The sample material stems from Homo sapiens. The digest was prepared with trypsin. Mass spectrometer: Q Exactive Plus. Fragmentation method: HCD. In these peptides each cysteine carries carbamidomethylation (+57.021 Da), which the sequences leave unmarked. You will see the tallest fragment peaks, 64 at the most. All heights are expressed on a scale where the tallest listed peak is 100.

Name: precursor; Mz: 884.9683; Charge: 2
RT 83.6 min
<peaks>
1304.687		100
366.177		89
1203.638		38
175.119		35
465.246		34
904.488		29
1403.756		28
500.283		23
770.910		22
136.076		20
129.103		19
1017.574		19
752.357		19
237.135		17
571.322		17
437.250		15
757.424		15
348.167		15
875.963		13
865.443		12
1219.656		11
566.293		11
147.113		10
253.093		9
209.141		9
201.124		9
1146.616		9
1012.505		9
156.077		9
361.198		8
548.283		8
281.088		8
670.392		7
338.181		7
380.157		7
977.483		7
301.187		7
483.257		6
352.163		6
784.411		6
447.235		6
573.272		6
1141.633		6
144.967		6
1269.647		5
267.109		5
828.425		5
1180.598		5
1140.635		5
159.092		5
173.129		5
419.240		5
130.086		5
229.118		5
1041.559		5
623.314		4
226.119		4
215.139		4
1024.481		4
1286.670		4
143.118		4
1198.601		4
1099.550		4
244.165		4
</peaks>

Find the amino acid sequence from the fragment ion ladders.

The precursor at m/z 884.9683 with charge 2+ has a neutral mass of 1767.922 Da.

y ions in order from the C-terminus, measured from water plus a proton (19.018):
y1 175.119: +156.101 = R
y? 500.283: +325.164 = a gap, left open
y? 571.322: +71.039 = A
y? 670.392: +99.070 = V
y? 757.424: +87.032 = S
y? 904.488: +147.064 = F
y? 1017.574: +113.086 = L/I
y? 1146.616: +129.042 = E
y? 1203.638: +57.022 = G
y? 1304.687: +101.049 = T
y? 1403.756: +99.069 = V
Delta mass, final y ion to intact peptide (MH+): 365.17 = a gap, left open

b series, read from the N-terminus, starting from a proton (1.007):
b2 229.118: +228.111 = a gap that could be D + L/I, or E + V, or M + P
b3 366.177: +137.059 = H
b4 465.246: +99.069 = V
b5 566.293: +101.047 = T
b6 623.314: +57.021 = G
b7 752.357: +129.043 = E
b8 865.443: +113.086 = L/I
b9 1012.505: +147.062 = F
b10 1099.550: +87.045 = S
b11 1198.601: +99.051 = V
b12 1269.647: +71.046 = A

Result: <228.111>HVTGELFSVA<325.164>R, incomplete where a mass is shown. Each L may be isoleucine.

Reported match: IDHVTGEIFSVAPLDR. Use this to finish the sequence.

ID weighs 228.111, for the gap of 228.111.
PLD weighs 325.164, for the gap of 325.164.
Its calculated mass is 1767.916 Da, and the precursor gives 1767.922.

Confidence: firm, 99%
Labelled peaks:
ion	m/z
y1+ +R	175.119
y4+ +PLD	500.283
y5+ +A	571.322
y6+ +V	670.392
y7+ +S	757.424
y8+ +F	904.488
y9+ +I	1017.574
y10+ +E	1146.616
y11+ +G	1203.638
y12+ +T	1304.687
y13+ +V	1403.756
y14++ +H	770.910
y15++ +D	828.425
b2+ +ID	229.118
b3+ +H	366.177
b4+ +V	465.246
b5+ +T	566.293
b6+ +G	623.314
b7+ +E	752.357
b8+ +I	865.443
b9+ +F	1012.505
b10+ +S	1099.550
b11+ +V	1198.601
b12+ +A	1269.647
y4-NH3+	483.257
y12-H2O+	1286.670
b3-H2O+	348.167
b4-H2O+	447.235
b5-H2O+	548.283
b11-H2O+	1180.598
a2+	201.124
a3+	338.181
a4+	437.250
p-H2O++	875.963
int(HV-CO)	209.141
int(HV)	237.135
int(DH)	253.093
int(DHV)	352.163